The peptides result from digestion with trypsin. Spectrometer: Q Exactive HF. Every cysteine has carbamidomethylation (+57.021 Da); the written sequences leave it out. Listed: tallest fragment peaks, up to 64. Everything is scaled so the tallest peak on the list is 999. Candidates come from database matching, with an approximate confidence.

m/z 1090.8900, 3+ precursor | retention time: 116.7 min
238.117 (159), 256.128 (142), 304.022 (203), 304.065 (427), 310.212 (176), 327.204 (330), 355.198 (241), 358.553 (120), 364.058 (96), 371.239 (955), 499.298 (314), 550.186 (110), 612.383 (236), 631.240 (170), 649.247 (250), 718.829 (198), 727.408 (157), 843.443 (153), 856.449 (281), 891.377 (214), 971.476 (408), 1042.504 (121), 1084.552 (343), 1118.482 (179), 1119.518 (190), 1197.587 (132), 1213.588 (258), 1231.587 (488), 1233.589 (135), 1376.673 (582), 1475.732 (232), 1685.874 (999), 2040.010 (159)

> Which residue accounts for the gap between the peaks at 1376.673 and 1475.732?
A residue mass of 99.068, that of valine (V), matches the observed gap of 99.059.

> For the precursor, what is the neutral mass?
The value is 3269.648 Da, the product of (m/z − 1.00728) and 3.

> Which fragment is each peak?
{"238.117": "int(PTG-H2O)", "256.128": "int(PTG)", "310.212": "int(VPL)", "355.198": "y6-H2O 2+", "371.239": "y3", "499.298": "y4", "550.186": "b5", "612.383": "y5", "631.240": "b6-H2O", "649.247": "b6", "727.408": "y6", "843.443": "y14 2+", "856.449": "y7", "891.377": "b8", "971.476": "y8", "1084.552": "y9", "1118.482": "b10", "1213.588": "y10", "1231.587": "b11", "1376.673": "y11", "1475.732": "y12", "1685.874": "y14", "2040.010": "b19-H2O"}

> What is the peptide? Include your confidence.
{"M[+15.9949]SDEAVLELNIPTGVPLVYELDEDLQPVR": "99%"}

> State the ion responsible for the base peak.
At m/z 1685.874: y14, corresponding to the last 14 residues (PLVYELDEDLQPVR), charge 1+.

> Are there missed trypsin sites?
None present.

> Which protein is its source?
Phosphoglycerate mutase (PGMII, S8GJT7), residues 287 to 315.